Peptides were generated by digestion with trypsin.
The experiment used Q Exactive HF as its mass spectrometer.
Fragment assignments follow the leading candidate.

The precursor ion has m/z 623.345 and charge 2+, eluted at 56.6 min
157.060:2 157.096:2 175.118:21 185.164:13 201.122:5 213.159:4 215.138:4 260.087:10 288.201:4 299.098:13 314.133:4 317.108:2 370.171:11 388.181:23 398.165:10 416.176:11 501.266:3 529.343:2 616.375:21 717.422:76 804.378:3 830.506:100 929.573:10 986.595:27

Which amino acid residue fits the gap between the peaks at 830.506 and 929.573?
Delta = 99.067; match: valine (V) (residue mass 99.068).

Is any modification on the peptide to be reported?
Yes: deamidation on N2.

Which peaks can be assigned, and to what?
{"175.118": "y1", "288.201": "y2", "529.343": "y4", "616.375": "y5", "717.422": "y6", "830.506": "y7", "929.573": "y8", "986.595": "y9", "260.087": "b3", "317.108": "b4", "416.176": "b5", "299.098": "b4-H2O", "398.165": "b5-H2O", "388.181": "a5", "157.096": "int. GV", "185.164": "int. VI-CO", "213.159": "int. VI", "215.138": "int. IT"}

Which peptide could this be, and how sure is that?
GN[+0.9840]SGVITSQILR (98%)

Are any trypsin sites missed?
No, none.

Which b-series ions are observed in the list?
b3, b4 and b5.